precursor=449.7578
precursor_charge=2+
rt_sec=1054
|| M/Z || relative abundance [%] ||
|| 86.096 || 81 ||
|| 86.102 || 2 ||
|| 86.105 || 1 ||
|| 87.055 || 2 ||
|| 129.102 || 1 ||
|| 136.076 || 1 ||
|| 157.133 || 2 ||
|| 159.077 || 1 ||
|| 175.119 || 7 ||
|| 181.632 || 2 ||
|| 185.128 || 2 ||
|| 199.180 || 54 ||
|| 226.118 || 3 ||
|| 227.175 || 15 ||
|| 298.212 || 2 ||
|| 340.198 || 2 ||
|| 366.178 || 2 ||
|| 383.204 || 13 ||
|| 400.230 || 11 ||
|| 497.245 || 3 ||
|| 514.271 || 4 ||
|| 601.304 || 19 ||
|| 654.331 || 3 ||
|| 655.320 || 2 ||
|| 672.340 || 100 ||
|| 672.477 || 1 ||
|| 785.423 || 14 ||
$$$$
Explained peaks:
672.34,y6
86.10,imm L/I
199.18,a2
601.30,y5
227.18,b2
785.42,y7
383.20,y3-NH3
400.23,y3
175.12,y1
514.27,y4
226.12,int PQ
654.33,y6-H2O
497.25,y4-NH3
655.32,y6-NH3
157.13,int IA-CO
298.21,b3
87.06,imm N
185.13,int IA
159.08,int AS
Potential peptides:
#1 IIASNPQR 99%
Mods: none | Molecular formula: C38H67N13O12 | Monoisotopic mass: 897.5032 Da | Precursor mass error: -2.4 ppm | Matched intensity: 96%

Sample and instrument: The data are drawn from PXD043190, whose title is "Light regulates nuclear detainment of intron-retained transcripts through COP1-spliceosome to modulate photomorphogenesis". Taxonomy: Arabidopsis thaliana. The sample: genotype: DCS3 overexpression (HA tag); treatment: immunoprecipitation bait DCS3 (HA tag). Proteins were proteolysed with trypsin. The instrument in this experiment was Orbitrap Fusion; ions were fragmented by HCD.